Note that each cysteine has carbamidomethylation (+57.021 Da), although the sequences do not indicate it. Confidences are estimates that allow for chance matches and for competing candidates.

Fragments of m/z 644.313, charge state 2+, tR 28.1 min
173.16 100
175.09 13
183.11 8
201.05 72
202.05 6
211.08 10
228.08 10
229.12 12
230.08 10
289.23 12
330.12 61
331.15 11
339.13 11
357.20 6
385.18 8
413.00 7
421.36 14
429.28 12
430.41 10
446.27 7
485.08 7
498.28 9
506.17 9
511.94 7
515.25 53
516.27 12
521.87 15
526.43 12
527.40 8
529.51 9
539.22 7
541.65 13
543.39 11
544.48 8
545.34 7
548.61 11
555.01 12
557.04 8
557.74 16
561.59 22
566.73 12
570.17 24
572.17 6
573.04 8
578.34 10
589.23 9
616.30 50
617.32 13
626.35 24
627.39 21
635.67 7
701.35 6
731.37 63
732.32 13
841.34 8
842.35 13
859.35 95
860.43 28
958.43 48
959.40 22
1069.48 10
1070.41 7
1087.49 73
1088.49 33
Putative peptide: TVEVQDTPENR
Match confidence: 99%
Other possibilities: -
PTMs: none; Elemental formula: C52H86N16O22; Calculated monoisotopic mass: 1286.6103 Da; Matched intensity: 66%; Bond coverage: 8 of 10
Fragment assignments:
m/z 173.16: a2+
m/z 175.09: y1+
m/z 183.11: b2-H2O+
m/z 201.05: b2+
m/z 289.23: y2+
m/z 330.12: b3+
m/z 357.20: y6-H2O++
m/z 429.28: b4+
m/z 498.28: y4-NH3+
m/z 515.25: y4+
m/z 516.27: y4+ iso1
m/z 539.22: b5-H2O+
m/z 616.30: y5+
m/z 617.32: y5+ iso1
m/z 731.37: y6+
m/z 732.32: y6+ iso1
m/z 841.34: y7-H2O+
m/z 842.35: y7-NH3+
m/z 859.35: y7+
m/z 860.43: y7+ iso1
m/z 958.43: y8+
m/z 959.40: y8+ iso1
m/z 1069.48: y9-H2O+
m/z 1087.49: y9+
m/z 1088.49: y9+ iso1

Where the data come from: Protease for the digest: trypsin. The spectra come from Orbitrap Fusion, and fragmentation was by HCD. The fragment scans are low resolution (about ±0.5 m/z).